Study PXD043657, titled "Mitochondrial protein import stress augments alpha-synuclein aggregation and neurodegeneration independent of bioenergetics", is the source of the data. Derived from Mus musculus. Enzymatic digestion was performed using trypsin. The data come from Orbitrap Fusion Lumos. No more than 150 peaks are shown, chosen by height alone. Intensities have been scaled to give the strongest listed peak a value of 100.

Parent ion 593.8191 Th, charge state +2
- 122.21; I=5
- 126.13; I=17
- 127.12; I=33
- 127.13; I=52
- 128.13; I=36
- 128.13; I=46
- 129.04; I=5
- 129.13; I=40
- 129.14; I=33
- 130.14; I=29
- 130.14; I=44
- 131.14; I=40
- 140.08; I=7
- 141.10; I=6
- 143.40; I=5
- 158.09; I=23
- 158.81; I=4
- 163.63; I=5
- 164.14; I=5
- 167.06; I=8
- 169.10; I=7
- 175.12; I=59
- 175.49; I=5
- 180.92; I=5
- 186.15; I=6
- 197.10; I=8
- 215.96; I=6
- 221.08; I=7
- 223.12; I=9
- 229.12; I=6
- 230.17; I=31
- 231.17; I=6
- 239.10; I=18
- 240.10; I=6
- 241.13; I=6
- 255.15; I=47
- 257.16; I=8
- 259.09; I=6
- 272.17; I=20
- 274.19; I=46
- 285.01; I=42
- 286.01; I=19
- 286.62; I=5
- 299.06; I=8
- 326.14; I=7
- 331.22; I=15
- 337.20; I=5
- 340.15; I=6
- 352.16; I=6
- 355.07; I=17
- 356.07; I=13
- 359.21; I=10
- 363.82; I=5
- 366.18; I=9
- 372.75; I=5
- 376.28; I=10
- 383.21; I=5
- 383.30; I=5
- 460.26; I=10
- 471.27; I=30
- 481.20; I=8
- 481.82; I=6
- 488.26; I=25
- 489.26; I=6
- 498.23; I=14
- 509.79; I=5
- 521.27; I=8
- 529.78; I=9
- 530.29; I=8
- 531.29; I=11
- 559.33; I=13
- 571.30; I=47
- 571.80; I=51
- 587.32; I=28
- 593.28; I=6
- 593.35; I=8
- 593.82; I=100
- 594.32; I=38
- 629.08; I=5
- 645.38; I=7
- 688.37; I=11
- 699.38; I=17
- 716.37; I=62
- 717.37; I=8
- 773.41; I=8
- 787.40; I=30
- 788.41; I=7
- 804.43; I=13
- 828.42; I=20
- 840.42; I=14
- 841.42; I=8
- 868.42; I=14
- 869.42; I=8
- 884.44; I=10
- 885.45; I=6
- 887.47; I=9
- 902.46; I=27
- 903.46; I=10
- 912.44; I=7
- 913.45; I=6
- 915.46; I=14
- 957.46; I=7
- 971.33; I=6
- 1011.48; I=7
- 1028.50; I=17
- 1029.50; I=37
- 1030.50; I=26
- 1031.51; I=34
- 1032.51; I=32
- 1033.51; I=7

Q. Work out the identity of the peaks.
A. 126.13 -> reporter, 127.12 -> reporter, 127.13 -> reporter, 128.13 -> reporter, 128.13 -> reporter, 129.13 -> reporter, 129.14 -> reporter, 130.14 -> reporter, 130.14 -> reporter, 131.14 -> reporter, 158.09 -> y1-NH3, 175.12 -> y1, 230.17 -> intact tag, 231.17 -> intact tag iso1, 255.15 -> y2-NH3, 272.17 -> y2, 331.22 -> a1, 359.21 -> b1, 383.21 -> y3-NH3, 460.26 -> a2, 471.27 -> y4, 488.26 -> b2, 489.26 -> b2 iso1, 559.33 -> a3, 587.32 -> b3, 593.82 -> prec²⁺, 594.32 -> prec²⁺ iso1, 688.37 -> a4, 699.38 -> y6, 716.37 -> b4, 717.37 -> b4 iso1, 787.40 -> b5, 788.41 -> b5 iso1, 828.42 -> y7, 887.47 -> a6, 915.46 -> b6

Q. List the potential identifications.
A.
- [TMT6plex]-EEVEAQPR | secure